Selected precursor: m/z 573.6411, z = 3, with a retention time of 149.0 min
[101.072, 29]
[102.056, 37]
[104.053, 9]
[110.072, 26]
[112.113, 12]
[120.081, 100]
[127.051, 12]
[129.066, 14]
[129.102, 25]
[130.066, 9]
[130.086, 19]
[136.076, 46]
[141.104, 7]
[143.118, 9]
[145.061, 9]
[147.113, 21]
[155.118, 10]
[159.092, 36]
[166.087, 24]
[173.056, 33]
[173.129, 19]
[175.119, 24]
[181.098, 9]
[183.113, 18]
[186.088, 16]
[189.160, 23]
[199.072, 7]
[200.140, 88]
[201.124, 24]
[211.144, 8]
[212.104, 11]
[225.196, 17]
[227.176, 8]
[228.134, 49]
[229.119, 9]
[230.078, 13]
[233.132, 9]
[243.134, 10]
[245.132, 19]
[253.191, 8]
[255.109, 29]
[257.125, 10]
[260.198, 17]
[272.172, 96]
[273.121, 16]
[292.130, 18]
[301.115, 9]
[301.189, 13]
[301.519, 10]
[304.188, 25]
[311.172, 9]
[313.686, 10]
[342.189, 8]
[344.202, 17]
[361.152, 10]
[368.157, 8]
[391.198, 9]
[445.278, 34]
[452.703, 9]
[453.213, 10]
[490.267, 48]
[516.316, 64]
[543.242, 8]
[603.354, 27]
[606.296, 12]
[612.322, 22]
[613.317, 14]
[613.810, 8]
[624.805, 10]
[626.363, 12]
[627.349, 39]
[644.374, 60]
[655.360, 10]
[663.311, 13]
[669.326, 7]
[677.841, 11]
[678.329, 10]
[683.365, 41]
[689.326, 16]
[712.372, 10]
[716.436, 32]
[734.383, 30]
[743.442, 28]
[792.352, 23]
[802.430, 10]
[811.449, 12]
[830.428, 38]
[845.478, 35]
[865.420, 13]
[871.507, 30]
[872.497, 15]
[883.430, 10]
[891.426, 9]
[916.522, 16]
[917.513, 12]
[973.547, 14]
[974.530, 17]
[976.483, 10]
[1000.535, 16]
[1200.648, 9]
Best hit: (cam)-GIYQSLEGAVQAGQLK, leaning, 70%
Measured neutral mass: 1717.901 Da
Fragment ions:
imm Q: 101.072
imm E: 102.056
y1-H2O: 129.102
y1-NH3: 130.086
imm Y: 136.076
y1: 147.113
a2: 200.140
b2: 228.134
internal QAG: 257.125
y2: 260.198
b3: 391.198
y4: 445.278
y5: 516.316
b5: 606.296
y6-NH3: 627.349
y6: 644.374
y7: 743.442
y9: 871.507
b9: 976.483
y10: 1000.535
y12: 1200.648

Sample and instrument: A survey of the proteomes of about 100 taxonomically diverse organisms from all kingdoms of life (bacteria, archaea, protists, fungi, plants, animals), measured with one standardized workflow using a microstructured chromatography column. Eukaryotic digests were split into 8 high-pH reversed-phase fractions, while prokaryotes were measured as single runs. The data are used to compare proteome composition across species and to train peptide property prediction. Experimental condition: organism: Gallus gallus; fraction: high-pH fraction 7. Protease used: trypsin. The instrument was Q Exactive, and the fragmentation method was HCD.